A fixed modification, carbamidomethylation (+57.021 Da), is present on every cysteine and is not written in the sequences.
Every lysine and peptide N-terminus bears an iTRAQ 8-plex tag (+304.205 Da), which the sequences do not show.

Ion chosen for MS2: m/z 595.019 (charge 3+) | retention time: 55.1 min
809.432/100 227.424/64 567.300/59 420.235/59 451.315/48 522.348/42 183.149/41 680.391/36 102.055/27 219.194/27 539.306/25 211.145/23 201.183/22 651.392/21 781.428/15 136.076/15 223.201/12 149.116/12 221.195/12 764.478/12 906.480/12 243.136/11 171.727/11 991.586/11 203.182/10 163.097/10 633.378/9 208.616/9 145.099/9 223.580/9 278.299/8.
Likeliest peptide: DFLEPLLEAK [99%]
Molecular formula: C69[13C]14H135N17[15N]2O23
Intensity explained: 66%
Bond coverage: 9 of 9
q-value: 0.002
Order not shown by the fragments: none
Peak annotations: 102.055 -> immonium E, 183.149 -> PL-CO internal, 211.145 -> PL internal, 420.235 -> b1, 451.315 -> y1, 522.348 -> y2, 539.306 -> a2, 567.300 -> b2, 633.378 -> y3-H2O, 651.392 -> y3, 680.391 -> b3, 764.478 -> y4, 809.432 -> b4, 906.480 -> b5

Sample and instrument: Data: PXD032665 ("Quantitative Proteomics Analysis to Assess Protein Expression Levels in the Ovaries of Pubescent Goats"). This one is from Capra hircus. Sample details: strain: Anhui white goat; material: ovary; itraq mix: prepubertal and pubertal ovaries. The digesting enzyme was trypsin. Acquisition instrument: Q Exactive HF.